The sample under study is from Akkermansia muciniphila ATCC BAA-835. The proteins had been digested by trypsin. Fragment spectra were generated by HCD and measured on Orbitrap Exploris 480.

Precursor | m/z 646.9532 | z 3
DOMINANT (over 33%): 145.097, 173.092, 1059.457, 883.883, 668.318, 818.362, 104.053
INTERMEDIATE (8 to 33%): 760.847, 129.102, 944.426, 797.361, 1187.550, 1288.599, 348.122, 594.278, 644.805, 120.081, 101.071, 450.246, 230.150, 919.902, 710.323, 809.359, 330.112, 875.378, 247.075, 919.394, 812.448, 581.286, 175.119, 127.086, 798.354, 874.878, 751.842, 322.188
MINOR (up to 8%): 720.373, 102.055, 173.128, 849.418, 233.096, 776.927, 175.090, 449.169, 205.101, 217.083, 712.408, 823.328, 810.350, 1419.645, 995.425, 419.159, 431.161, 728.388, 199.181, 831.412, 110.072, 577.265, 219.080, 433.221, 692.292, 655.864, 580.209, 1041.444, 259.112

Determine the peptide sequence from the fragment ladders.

The precursor m/z of 646.9532 at charge 3+ translates to a neutral mass of 1937.838 Da.

The y ions, taken from the C-terminus, build up from water plus a proton (19.018):
y1 175.119: +156.101 = R
y2 322.188: +147.069 = F
y3 450.246: +128.058 = Q
y4 581.286: +131.040 = M
y5 668.318: +87.032 = S
y6 797.361: +129.043 = E
y7 944.426: +147.065 = F
y8 1059.457: +115.031 = D
y9 1187.550: +128.093 = K
y10 1288.599: +101.049 = T
y11 1419.645: +131.046 = M
End of the y ladder to MH+: 519.20 = a gap of unknown composition

The b series goes from the N-terminus, and its starting value is a proton (1.007):
b2 173.092: +172.085 = maybe A + T; order not shown
b4 419.159: +246.067 = maybe D + M; order not shown
b 995.425: +576.266 = a gap of unknown composition

Given the precursor mass, the b ion at 419.159 and the y ion at 1419.645 break bonds that are 101.05 apart: T

What the steps support is <gap 172.085><gap 246.067>TMTKDFESMQFR; they leave the rest open.

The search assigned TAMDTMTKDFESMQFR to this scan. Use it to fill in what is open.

TA weighs 172.085, for the gap of 172.085.
MD weighs 246.067, for the gap of 246.067.
Peptide mass: 1937.832 Da (calculated).

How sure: secure, 99%
Identified fragments: immonium Q 101.071; immonium E 102.055; immonium M 104.053; immonium F 120.081; a2 145.097; b2 173.092; y1 175.119; internal TM-28 205.101; internal DT 217.083; internal SM 219.080; internal TK 230.150; internal TM 233.096; internal MD 247.075; y2 322.188; internal MDT-18 330.112; internal MDT 348.122; b4 419.159; y3-17 433.221; internal DTMT 449.169; y3 450.246; y4 581.286; y9(2+) 594.278; y10(2+) 644.805; y5 668.318; y11(2+) 710.323; y12-18(2+) 751.842; y12(2+) 760.847; y6 797.361; y13-18(2+) 809.359; y13(2+) 818.362; y14-18(2+) 874.878; y14-18(2+) isotope 875.378; y14(2+) 883.883; y15(2+) 919.394; y15(2+) isotope 919.902; y7 944.426; b9 995.425; y8-18 1041.444; y8 1059.457; y9 1187.550; y10 1288.599; y11 1419.645